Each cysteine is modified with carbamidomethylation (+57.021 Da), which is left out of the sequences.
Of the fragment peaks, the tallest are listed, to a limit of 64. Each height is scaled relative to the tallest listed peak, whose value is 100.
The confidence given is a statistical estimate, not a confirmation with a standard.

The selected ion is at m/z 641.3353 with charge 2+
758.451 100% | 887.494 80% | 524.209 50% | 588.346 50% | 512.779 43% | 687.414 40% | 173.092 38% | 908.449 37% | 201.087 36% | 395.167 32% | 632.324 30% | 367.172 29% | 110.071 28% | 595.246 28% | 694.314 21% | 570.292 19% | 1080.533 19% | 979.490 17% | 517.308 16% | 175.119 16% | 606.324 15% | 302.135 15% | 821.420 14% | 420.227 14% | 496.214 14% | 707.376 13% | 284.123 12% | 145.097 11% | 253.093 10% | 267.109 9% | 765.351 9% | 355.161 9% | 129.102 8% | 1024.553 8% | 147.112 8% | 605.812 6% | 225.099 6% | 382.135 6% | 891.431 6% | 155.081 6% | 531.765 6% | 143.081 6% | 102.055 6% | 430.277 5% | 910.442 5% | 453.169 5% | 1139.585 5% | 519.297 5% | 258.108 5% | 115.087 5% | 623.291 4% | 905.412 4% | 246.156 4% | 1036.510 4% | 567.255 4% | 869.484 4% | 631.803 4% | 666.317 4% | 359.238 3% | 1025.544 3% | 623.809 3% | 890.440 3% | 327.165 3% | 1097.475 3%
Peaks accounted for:
175.119 → y1 +R
246.156 → y2 +A
359.238 → y3 +L
430.277 → y4 +A
517.308 → y5 +S
588.346 → y6 +A
687.414 → y7 +V
758.451 → y8 +A
887.494 → y9 +E
1024.553 → y10 +H
512.779 → y10++
1139.585 → y11 +D
570.292 → y11++
605.812 → y12++ +A
143.081 → b2 +AA
258.108 → b3 +D
395.167 → b4 +H
524.209 → b5 +E
595.246 → b6 +A
694.314 → b7 +V
765.351 → b8 +A
1036.510 → b11 +SAL
869.484 → y9-H2O
905.412 → b10-H2O
115.087 → a2
367.172 → a4
496.214 → a5
567.255 → a6
666.317 → a7
632.324 → precursor-H2O++
225.099 → internal DH-CO
253.093 → internal DH
267.109 → internal HE
382.135 → internal DHE
453.169 → internal ADHE
102.055 → imm(E)
110.071 → imm(H)
Rank 1: AADHEAVASALAR [high, 90%]
Modifications: none
Chemical formula: C53H88N18O19
Precursor mass error: +6.8 ppm
Precursor neutral mass: 1280.656 Da
Order not shown by the fragments: none
Further peaks fit a co-eluting peptide: AETASNTSVCLK/2 at m/z 640.81, with y1 147.112, b2 201.087, b3 302.135, y3 420.227, y4 519.297, y5 606.324, y6 707.376, y7 821.420, y8 908.449, y9 979.490, y10 1080.533

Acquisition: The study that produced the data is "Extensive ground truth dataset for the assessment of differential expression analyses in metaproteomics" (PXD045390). Peptides were generated by digestion with trypsin. Fragmentation was carried out by HCD, with Orbitrap Exploris 480 as the instrument.